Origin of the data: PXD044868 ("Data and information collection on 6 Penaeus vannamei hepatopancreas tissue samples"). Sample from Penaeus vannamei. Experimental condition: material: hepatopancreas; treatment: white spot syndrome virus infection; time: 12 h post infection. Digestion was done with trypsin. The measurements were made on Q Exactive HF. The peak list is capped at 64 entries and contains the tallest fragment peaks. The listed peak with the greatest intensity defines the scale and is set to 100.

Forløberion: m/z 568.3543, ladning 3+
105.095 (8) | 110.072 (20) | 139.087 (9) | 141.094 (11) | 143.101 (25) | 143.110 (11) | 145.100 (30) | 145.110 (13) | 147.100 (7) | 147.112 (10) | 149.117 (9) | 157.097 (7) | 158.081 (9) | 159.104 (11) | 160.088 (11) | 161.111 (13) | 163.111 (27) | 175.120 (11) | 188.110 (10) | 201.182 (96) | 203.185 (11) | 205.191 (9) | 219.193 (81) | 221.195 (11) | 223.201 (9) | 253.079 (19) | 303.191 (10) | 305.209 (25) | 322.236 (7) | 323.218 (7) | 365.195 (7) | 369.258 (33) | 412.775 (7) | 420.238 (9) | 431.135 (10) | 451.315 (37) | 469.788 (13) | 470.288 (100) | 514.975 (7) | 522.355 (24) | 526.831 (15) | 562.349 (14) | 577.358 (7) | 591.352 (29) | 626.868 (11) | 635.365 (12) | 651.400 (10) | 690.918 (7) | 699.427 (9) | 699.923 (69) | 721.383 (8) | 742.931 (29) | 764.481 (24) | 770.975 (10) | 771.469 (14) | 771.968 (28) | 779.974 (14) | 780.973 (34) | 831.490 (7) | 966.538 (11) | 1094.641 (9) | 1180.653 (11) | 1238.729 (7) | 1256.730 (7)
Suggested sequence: [iTRAQ8plex]-K[iTRAQ8plex]SDLEAK[iTRAQ8plex]
ID confidence: 0.99
Modifications: an iTRAQ 8-plex tag on the N-terminus, an iTRAQ 8-plex tag on K1 and an iTRAQ 8-plex tag on K7; Elemental formula: C54[13C]21H131N18[15N]3O22; Precursor error: +1.0 ppm; Backbone bonds with an ion: 6 of 6; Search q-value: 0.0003; From protein: 8-lipoxygenase (C7M84_000463, A0A423TWI3); Protein positions: 163-169; Precursor neutral mass: 1702.041 Da
Annotation: 369.258 b1(2+) | 412.775 b2(2+) | 451.315 y1 | 470.288 b3(2+) | 522.355 y2 | 526.831 b4(2+) | 562.349 precursor-H2O(3+) | 591.352 b5(2+) | 626.868 b6(2+) | 651.400 y3 | 764.481 y4 | 966.538 y6